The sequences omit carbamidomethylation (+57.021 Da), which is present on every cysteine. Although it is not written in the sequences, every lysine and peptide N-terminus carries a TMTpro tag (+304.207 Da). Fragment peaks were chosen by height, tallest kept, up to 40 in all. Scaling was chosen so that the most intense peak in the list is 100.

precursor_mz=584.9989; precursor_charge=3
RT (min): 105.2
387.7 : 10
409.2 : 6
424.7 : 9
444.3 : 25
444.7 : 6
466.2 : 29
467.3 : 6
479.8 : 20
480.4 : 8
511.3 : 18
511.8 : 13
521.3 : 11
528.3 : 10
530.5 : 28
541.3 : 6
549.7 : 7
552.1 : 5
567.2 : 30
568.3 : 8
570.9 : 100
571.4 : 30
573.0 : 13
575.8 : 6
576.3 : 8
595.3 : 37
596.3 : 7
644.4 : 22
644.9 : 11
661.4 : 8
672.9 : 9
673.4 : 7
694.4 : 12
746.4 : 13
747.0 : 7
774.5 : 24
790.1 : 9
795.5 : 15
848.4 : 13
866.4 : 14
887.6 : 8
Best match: IGADLIATVEGFSR (99%)
PTMs: only the fixed ones
Error: +0.4 ppm
Bonds covered: 10 of 13
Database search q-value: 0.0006
From protein: 3-ketoacyl-CoA thiolase, Acetyl-CoA acetyltransferase (KY5_7097, A0A291QKY9)
Protein positions: 152-165
Observed mass: 1751.975 Da
Peptide ends: one end was not made by the enzyme
Ions assigned: [(570.9, "b9-H2O 2+"), (595.3, "y5"), (466.2, "y4"), (530.5, "b8 2+"), (774.5, "b5"), (644.4, "b10 2+"), (479.8, "b7 2+"), (795.5, "y7"), (866.4, "y8"), (848.4, "y8-H2O"), (746.4, "b12 2+"), (694.4, "y6"), (521.3, "b8-H2O 2+"), (528.3, "b3-H2O"), (672.9, "b11 2+"), (790.1, "b13 2+"), (661.4, "b4"), (887.6, "b6"), (596.3, "y5 13C"), (467.3, "y4 13C"), (409.2, "y3")]

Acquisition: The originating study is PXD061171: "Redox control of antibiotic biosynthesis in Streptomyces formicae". The sample under study is from Streptomyces formicae. Cleavage enzyme: trypsin. Instrument: Orbitrap Eclipse, CID. The fragment scans are low resolution (about ±0.5 m/z).